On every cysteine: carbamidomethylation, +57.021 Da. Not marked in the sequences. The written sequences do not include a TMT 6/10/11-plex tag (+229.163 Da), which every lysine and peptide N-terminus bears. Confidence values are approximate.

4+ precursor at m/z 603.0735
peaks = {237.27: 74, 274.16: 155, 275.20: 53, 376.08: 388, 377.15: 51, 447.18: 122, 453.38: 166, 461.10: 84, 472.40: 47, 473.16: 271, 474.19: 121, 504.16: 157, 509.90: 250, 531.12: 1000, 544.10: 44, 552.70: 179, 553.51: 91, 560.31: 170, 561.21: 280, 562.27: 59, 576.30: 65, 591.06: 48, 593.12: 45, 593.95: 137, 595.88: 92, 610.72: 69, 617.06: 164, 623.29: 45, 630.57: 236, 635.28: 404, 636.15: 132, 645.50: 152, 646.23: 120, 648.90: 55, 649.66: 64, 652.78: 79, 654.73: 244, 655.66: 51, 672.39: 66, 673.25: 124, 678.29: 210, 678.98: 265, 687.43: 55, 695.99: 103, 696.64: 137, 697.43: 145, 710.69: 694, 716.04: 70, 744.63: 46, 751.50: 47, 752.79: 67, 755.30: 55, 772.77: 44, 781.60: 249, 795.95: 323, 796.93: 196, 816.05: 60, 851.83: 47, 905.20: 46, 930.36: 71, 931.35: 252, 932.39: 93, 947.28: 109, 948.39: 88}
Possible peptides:
  GSMESLALSNATGLSAEGGAK - confident
Modified residues: only the fixed ones
Formula: C95[13C]8H175N25[15N]2O36S
Calculated monoisotopic mass: 2408.2623 Da
Precursor error: +1.1 ppm
Share of listed intensity explained: 25%
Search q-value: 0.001
Protein match: Prickle-like protein 2 (Prickle2, Q80Y24)
Taxon: Mus musculus
Residues whose order the peaks leave open: G1-A7, L8-S9, T12-L14, S15-E17
What each peak is: 376.08 y1 | 447.18 y2 | 504.16 y3 | 561.21 y4 | 560.31 y10++ | 595.88 y11++ | 652.78 y12++ | 752.79 y14++ | 905.20 b7 | 646.23 b11++ | 781.60 b14++ | 673.25 y5-NH3 | 509.90 y9++ or b8++ | 696.64 y13++ or b12++ | 377.15 y1 iso1 | 562.27 y4 iso1

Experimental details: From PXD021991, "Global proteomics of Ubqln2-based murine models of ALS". Organisms in this study: Homo sapiens and Mus musculus. Experimental condition: material: hippocampus; tmt channels: Ubqln2 knockout and wild type littermates mixed; method: TMT10-plex SPS-MS3, Orbitrap Fusion; fraction: 7. Digestion of the proteins employed trypsin. Note that fragmentation was by CID. Fragment masses are of low resolution, good to about 0.5 m/z.